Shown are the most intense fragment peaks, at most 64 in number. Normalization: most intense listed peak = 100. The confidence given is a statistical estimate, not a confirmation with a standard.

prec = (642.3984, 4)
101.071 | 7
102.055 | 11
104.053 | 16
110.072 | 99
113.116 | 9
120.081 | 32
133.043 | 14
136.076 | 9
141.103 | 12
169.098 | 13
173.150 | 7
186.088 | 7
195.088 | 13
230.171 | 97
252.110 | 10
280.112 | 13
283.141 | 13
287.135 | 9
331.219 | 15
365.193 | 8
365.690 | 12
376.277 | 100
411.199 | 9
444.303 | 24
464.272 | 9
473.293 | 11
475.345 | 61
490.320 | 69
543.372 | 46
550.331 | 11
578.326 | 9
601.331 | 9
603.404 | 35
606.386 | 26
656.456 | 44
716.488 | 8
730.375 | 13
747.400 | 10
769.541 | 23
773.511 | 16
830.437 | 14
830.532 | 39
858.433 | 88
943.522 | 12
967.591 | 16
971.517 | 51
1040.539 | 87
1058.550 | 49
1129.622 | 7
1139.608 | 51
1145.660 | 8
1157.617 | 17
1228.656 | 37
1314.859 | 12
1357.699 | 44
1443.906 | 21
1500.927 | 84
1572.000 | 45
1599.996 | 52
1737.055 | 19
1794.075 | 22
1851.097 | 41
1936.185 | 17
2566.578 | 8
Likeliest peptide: [TMT6plex]-TLVLLMGK[TMT6plex]EGVHGGLINK[TMT6plex] (prob. 0.99)
Modifications: a TMT 6/10/11-plex tag on the N-terminus, a TMT 6/10/11-plex tag on K8 and a TMT 6/10/11-plex tag on K18
Molecular formula: C108[13C]12H207N26[15N]3O29S
Calculated mass: 2565.5649 Da
Error: -0.2 ppm
Share of listed intensity explained: 56%
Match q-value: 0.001
Source protein: Profilin-1 (PFN1, P07737)
Taxon: Homo sapiens
Precursor neutral mass: 2565.564 Da
Order taken from the database: M6-K8
Peak annotations:
102.055: imm E
104.053: imm M
110.072: imm H
195.088: HG internal
230.171: intact tag
252.110: HGG internal
331.219: b1
365.193: HGGL internal
376.277: y1
444.303: b2
473.293: y2-17
490.320: y2
543.372: b3
603.404: y3
656.456: b4
716.488: y4
769.541: b5
773.511: y5
830.532: y6
967.591: y7
1314.859: b8
1443.906: b9
1500.927: b10
1572.000: a11
1599.996: b11
1737.055: b12
1794.075: b13
1851.097: b14
2566.578: p

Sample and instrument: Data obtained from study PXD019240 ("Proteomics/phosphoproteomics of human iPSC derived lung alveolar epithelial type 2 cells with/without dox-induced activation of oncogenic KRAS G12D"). Material from Homo sapiens was analysed. The peptides result from digestion with trypsin. MS used: Q Exactive HF-X. Charge deconvolution was applied to those fragments whose charge was readable.